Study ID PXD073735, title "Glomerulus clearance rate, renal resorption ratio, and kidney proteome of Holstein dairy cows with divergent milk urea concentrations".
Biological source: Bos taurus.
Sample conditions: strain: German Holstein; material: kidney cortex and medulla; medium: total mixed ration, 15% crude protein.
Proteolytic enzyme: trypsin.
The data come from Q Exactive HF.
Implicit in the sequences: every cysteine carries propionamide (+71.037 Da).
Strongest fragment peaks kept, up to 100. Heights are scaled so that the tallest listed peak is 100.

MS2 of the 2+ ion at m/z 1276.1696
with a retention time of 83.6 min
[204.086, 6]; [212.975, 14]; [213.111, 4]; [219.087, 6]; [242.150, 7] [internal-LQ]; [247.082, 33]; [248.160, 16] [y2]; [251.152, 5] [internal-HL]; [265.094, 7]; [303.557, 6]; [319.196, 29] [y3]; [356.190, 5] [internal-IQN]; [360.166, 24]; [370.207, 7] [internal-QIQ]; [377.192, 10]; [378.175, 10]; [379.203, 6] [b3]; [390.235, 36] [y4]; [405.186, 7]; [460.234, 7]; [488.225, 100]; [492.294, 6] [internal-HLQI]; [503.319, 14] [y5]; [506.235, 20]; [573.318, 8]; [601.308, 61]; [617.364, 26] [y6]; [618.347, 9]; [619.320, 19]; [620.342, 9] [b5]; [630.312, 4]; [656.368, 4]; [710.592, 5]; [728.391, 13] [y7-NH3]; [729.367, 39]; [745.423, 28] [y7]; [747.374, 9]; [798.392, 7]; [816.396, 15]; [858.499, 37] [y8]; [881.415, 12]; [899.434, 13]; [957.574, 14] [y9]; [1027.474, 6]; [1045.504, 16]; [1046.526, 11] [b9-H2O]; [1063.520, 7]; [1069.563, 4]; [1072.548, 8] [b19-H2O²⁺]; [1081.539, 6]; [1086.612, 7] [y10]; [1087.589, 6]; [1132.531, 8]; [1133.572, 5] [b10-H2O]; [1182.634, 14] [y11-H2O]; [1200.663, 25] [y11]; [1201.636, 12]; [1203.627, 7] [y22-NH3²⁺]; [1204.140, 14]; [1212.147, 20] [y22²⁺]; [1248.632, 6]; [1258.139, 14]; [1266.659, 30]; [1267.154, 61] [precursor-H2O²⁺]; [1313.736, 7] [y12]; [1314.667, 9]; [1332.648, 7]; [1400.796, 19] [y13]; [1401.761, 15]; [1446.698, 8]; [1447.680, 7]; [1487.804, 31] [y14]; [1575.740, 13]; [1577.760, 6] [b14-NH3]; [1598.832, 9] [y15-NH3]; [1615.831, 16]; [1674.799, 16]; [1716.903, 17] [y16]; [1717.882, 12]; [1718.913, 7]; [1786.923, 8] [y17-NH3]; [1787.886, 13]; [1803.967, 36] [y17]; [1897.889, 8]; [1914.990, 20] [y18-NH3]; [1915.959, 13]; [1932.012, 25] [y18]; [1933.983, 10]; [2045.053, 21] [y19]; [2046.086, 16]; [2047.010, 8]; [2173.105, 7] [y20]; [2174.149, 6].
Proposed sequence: QHLQIQSTQSSLNEVIQNLAATK (very likely, 90%)
Modified residues: none
Elemental formula: C108H183N33O38
Calculated monoisotopic mass: 2550.3402 Da
Bonds covered: 19 of 22
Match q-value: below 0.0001
Stretches of unproven order: H2-L3, T8-Q9, T22-K23